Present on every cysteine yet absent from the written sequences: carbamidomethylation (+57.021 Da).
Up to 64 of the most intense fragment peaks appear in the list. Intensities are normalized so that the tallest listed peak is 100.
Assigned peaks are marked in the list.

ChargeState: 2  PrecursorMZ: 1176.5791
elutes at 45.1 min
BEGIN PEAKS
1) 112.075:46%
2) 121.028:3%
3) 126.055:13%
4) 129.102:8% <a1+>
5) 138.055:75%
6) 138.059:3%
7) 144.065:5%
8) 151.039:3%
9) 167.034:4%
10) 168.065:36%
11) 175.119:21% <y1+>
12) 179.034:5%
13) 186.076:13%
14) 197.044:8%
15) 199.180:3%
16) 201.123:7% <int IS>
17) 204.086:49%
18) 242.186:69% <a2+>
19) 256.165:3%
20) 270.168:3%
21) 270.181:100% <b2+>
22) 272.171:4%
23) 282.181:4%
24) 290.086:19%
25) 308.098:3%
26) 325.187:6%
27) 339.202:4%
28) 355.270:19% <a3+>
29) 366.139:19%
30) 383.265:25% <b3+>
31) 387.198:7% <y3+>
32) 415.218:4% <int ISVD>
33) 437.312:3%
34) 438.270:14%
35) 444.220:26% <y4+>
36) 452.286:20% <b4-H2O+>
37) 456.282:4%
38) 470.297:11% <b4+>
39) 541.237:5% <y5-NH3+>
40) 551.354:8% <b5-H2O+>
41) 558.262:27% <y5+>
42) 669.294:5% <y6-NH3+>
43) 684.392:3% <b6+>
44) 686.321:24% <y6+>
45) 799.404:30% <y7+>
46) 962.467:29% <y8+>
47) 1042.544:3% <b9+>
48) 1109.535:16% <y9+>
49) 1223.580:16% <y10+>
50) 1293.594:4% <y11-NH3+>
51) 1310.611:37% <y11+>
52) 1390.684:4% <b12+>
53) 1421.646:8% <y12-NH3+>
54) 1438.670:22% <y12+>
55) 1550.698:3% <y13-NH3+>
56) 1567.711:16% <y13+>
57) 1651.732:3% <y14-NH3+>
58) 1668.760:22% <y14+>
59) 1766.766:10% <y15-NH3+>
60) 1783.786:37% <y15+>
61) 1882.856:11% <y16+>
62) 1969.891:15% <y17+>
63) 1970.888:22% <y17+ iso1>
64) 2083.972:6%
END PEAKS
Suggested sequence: K(fo)LISVDTEQSNFYLQNGPDR (highly likely, 90%)
Mods: formylation on K1; Chemical formula: C102H158N28O36; Explained intensity: 66%

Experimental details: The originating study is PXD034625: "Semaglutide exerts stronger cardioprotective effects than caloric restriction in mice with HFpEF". Source species: Mus musculus. Conditions of this sample: material: blood plasma. Proteins were proteolysed with trypsin. The technique used to fragment the peptides was HCD.